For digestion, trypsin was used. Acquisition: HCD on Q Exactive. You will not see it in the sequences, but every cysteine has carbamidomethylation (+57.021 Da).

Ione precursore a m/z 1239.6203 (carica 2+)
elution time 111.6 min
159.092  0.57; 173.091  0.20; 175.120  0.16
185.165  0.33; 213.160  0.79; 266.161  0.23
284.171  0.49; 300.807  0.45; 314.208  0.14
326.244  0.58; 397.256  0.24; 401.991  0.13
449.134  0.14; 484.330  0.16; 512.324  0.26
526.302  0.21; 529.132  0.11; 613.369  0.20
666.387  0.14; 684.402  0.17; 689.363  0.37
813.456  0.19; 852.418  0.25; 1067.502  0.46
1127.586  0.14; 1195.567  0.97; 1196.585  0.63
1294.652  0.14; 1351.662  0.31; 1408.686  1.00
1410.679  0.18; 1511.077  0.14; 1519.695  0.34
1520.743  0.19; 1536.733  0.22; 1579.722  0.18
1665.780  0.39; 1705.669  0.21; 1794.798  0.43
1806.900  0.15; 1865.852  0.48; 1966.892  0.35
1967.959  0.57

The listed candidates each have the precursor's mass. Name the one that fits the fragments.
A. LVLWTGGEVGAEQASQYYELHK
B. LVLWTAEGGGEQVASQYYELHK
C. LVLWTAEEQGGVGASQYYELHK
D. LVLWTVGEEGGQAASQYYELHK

Which one? C, LVLWTAEEQGGVGASQYYELHK.

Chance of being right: 99%
Peak annotations: 1408.686 y13, 1195.567 y10, 213.160 b2, 326.244 b3, 159.092 Imm-W, 284.171 y2, 1865.852 y17, 1067.502 y8, 1794.798 y16, 1665.780 y15, 689.363 y5, 1966.892 y18, 1519.695 y14-NH3, 185.165 a2, 1351.662 y12, 512.324 b4, 852.418 y6, 397.256 y3, 266.161 y2-H2O, 1536.733 y14, 526.302 y4, 173.091 int TA, 613.369 b5, 813.456 b7, 684.402 b6, 484.330 a4, 1294.652 y11, 666.387 b6-H2O, 1127.586 b10